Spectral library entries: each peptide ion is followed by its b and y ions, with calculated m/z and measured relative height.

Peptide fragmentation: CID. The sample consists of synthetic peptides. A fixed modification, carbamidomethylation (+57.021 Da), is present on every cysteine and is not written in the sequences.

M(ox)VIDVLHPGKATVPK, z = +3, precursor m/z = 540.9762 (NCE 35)
```text
(244.166, 5) y2,
(247.111, 9) b2,
(360.195, 10) b3,
(399.248, 16) y8++,
(412.720, 6) b7++,
(467.777, 6) y9++,
(475.222, 5) b4,
(489.758, 2) b9++,
(515.319, 29) y5,
(524.319, 10) y10++,
(574.291, 15) b5,
(589.324, 1) b11++,
(631.367, 67) y12++,
(639.847, 2) b12++,
(643.414, 2) y6,
(687.375, 100) b6,
(700.435, 3) y7,
(737.908, 46) b14++,
(797.488, 11) y8,
(824.433, 3) b7,
(934.547, 2) y9
```

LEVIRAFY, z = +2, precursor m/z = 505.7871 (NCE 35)
```text
(182.081, 17) y1,
(243.134, 51) b2,
(329.150, 6) y2,
(342.202, 17) b3,
(384.724, 6) y6++,
(415.250, 14) b7++,
(455.286, 3) b4,
(556.288, 14) y4,
(611.388, 17) b5,
(669.372, 29) y5,
(682.425, 9) b6,
(768.440, 100) y6,
(829.493, 40) b7,
(897.483, 6) y7
```

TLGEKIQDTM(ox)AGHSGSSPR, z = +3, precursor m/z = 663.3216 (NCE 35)
```text
(215.139, 2) b2,
(272.172, 4) y2,
(359.204, 2) y3,
(364.178, 3) y7++,
(392.688, 2) y8++,
(401.203, 3) b4,
(428.207, 4) y9++,
(446.236, 2) y4,
(501.725, 4) y10++,
(503.257, 10) y5,
(529.298, 2) b5,
(552.249, 16) y11++,
(567.279, 4) b10++,
(590.289, 18) y6,
(602.798, 2) b11++,
(609.762, 12) y12++,
(631.308, 16) b12++,
(642.382, 100) b6,
(673.791, 2) y13++,
(699.838, 4) b13++,
(727.348, 7) y7,
(730.333, 14) y14++,
(743.354, 4) b14++,
(770.441, 2) b7,
(771.865, 2) b15++,
(784.370, 8) y8,
(794.381, 10) y15++,
(815.380, 2) b16++,
(855.407, 13) y9,
(858.896, 2) b17++,
(885.468, 13) b8,
(887.413, 28) y17++,
(907.423, 2) b18++,
(986.515, 2) b9,
(1133.551, 1) b10,
(1261.609, 1) b12
```

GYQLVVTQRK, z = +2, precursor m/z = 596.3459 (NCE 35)
```text
(221.092, 9) b2,
(303.214, 6) y2,
(349.151, 36) b3,
(422.274, 5) y7++,
(431.272, 11) y3,
(462.235, 32) b4,
(486.303, 27) y8++,
(523.293, 3) b9++,
(532.320, 57) y4,
(561.303, 30) b5,
(567.835, 5) y9++,
(631.389, 100) y5,
(660.372, 10) b6,
(730.457, 72) y6,
(761.419, 3) b7,
(843.541, 42) y7,
(971.600, 5) y8,
(1045.579, 7) b9
```